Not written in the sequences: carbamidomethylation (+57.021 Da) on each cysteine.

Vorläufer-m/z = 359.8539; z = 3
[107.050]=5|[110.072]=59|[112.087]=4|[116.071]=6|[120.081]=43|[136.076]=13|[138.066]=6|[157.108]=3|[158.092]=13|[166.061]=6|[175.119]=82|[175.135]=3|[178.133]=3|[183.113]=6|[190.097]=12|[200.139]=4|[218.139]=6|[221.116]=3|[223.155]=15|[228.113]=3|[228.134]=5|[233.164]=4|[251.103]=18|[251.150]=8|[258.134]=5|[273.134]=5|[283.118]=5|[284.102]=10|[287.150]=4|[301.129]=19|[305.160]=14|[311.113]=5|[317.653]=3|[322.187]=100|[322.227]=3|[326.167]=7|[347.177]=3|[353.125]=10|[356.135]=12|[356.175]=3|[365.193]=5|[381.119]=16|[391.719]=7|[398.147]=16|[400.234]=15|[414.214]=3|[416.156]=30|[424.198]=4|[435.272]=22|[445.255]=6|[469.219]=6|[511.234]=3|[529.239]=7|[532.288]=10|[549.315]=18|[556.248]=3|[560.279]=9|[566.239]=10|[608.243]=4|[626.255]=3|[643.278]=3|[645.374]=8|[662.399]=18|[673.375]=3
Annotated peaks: imm H (110.072); imm R-NH3 (112.087); imm F (120.081); imm Y (136.076); y1-H2O (157.108); y1-NH3 (158.092); y1 (175.119); internal IN-CO (200.139); y3++ (218.139); internal HI-CO (223.155); internal IN (228.134); a2 (251.103); internal HI (251.150); internal YH-CO (273.134); internal YH (301.129); y2-NH3 (305.160); y2 (322.187); internal HIN (365.193); y6-NH3++ (391.719); b3-H2O (398.147); y6++ (400.234); internal YHI (414.214); b3 (416.156); y3 (435.272); b4-H2O (511.234); b4 (529.239); y4-NH3 (532.288); y4 (549.315); b5-NH3 (626.255); b5 (643.278); y5-NH3 (645.374); y5 (662.399)
Possible sequences:
- DYHINLFR (very high, 99%)
Mods: none
Monoisotopic mass: 1076.5403 Da
Precursor error: -0.4 ppm
Backbone bonds with an ion: 6 of 7
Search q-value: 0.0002
Protein: C3/C5 convertase (LOC106569366, A0ABM3CUK0)
Residues: 726-733
Taxon: Salmo salar
Stretches of unproven order: D1-Y2

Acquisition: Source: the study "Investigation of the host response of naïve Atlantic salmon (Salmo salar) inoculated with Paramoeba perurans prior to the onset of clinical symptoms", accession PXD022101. This one is from Salmo salar. Enzymatic digestion was performed using trypsin. Tandem mass spectra were obtained on Q Exactive by means of HCD fragmentation.